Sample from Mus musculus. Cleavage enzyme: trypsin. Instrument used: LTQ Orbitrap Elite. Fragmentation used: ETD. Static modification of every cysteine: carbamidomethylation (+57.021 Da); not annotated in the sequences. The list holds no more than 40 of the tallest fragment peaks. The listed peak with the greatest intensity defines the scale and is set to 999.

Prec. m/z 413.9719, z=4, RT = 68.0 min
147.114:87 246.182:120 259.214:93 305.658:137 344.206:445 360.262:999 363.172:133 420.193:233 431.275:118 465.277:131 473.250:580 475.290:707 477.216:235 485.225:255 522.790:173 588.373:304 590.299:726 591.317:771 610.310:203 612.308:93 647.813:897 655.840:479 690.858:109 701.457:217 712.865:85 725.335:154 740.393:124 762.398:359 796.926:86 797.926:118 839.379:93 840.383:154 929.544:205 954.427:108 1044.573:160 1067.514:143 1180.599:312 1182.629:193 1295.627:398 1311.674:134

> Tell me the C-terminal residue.
Lysine, K.

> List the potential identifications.
KLTDIINNDHENVK
Chance of being right: 0.99

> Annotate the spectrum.
147.11  y1
246.18  y2
259.21  c2
305.66  z5(2+)
344.21  z3
360.26  c3
363.17  z6(2+)
420.19  z7(2+)
465.28  c8(2+)
473.25  z4
475.29  c4
477.22  z8(2+)
522.79  c9(2+)
588.37  c5
590.30  z10(2+)
591.32  c10(2+)
610.31  z5
647.81  z11(2+)
655.84  c11(2+)
701.46  c6
712.87  c12(2+)
725.34  z6
762.40  c13(2+)
839.38  z7
840.38  z7+H
929.54  c8
954.43  z8+H
1044.57  c9
1067.51  z9+H
1180.60  z10+H
1295.63  z11+H